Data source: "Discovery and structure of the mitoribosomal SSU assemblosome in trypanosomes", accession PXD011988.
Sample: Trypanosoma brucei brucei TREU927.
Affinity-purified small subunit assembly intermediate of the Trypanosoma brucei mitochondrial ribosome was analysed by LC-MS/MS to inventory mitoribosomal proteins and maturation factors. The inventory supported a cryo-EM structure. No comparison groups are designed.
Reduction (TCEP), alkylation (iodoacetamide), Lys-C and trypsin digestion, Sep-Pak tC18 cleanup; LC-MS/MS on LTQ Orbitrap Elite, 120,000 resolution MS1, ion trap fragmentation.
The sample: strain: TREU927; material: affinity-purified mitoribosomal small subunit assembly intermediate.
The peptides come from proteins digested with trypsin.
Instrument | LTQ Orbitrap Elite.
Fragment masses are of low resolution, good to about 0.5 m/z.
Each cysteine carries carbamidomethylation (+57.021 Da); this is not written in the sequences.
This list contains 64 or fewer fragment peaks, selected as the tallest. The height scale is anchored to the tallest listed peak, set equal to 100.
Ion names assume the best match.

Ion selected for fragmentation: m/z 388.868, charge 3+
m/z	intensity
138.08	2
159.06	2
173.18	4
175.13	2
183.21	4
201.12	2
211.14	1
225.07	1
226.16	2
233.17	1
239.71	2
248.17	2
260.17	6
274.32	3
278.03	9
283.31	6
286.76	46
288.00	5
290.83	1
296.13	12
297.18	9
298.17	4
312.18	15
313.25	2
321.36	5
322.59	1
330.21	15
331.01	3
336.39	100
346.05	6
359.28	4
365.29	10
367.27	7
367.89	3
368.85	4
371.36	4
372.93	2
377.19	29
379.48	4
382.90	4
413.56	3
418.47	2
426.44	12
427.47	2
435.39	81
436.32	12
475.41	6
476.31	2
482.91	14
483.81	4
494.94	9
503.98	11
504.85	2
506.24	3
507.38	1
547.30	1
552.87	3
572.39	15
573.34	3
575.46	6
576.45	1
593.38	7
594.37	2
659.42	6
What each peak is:
- 159.06: b2
- 175.13: y1
- 286.76: y4++
- 296.13: b3
- 312.18: y2
- 330.21: y5++
- 336.39: y8+++
- 365.29: a4 or y9+++
- 426.44: y7-H2O++
- 435.39: y7++
- 475.41: y3
- 476.31: y3 isotope
- 494.94: y8-H2O++
- 503.98: y8++
- 572.39: y4
- 573.34: y4 isotope
- 593.38: b6
- 594.37: b6 isotope
- 659.42: y5
Match: ASHPLSPYHR (prob. 99%)
Mods: none
Formula: C52H77N17O14
Protein: Ribosomal protein L11, putative (30M24.135, Q586R9)
Location: 271-280
Order not shown by the fragments: A1-S2, P4-L5